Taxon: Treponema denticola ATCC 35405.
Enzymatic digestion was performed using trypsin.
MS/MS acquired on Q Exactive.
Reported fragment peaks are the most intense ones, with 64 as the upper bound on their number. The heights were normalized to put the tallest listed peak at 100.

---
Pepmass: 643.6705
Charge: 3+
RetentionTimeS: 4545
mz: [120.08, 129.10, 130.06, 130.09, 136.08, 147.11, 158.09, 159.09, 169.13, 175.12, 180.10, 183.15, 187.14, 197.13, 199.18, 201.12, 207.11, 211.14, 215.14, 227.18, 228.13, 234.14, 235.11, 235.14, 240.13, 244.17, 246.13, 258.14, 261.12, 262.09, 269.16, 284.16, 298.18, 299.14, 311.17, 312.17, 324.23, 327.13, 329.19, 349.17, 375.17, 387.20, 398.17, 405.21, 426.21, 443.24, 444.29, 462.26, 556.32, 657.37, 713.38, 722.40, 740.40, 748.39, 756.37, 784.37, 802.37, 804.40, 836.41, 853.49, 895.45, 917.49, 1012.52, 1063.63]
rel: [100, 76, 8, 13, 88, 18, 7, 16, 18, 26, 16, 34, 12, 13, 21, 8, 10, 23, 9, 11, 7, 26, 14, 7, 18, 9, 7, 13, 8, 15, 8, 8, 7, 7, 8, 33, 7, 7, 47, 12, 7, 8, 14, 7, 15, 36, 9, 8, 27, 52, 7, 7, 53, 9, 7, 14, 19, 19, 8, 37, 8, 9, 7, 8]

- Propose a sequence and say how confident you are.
  EKAYYFPIIM(ox)TLNPGR, 99%

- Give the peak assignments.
  m/z 120.08: imm F
m/z 136.08: imm Y
m/z 158.09: y1-NH3+
m/z 175.12: y1+
m/z 183.15: int. PI-CO
m/z 187.14: int. TL-CO
m/z 197.13: int. TL-H2O
m/z 199.18: int. II-CO
m/z 207.11: int. AY-CO
m/z 211.14: int. PI
m/z 215.14: int. TL
m/z 227.18: int. II
m/z 228.13: int. LN
m/z 235.11: int. AY
m/z 240.13: b2-H2O+
m/z 258.14: b2+
m/z 261.12: int. IM(ox)
m/z 299.14: int. YY-CO
m/z 311.17: b3-H2O+
m/z 312.17: y3-NH3+
m/z 324.23: int. PII
m/z 327.13: int. YY
m/z 329.19: y3+
m/z 398.17: int. AYY
m/z 426.21: y4-NH3+
m/z 443.24: y4+
m/z 556.32: y5+
m/z 657.37: y6+
m/z 740.40: y7-CH4SO+
m/z 784.37: b6-H2O+
m/z 802.37: b6+
m/z 804.40: y7+
m/z 853.49: y8-CH4SO+
m/z 917.49: y8+
m/z 1012.52: b8+
m/z 1063.63: y10-CH4SO+

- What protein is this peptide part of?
  LysM domain protein (TDE_0018, Q73RR7), residues 90 to 105.

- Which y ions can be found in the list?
  y1, y3, y4, y5, y6, y7 and y8.

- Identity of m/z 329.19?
  At m/z 329.19 the ion is y3+, which denotes the last 3 residues (PGR), charge 1+.

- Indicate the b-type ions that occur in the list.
  b2, b6 and b8.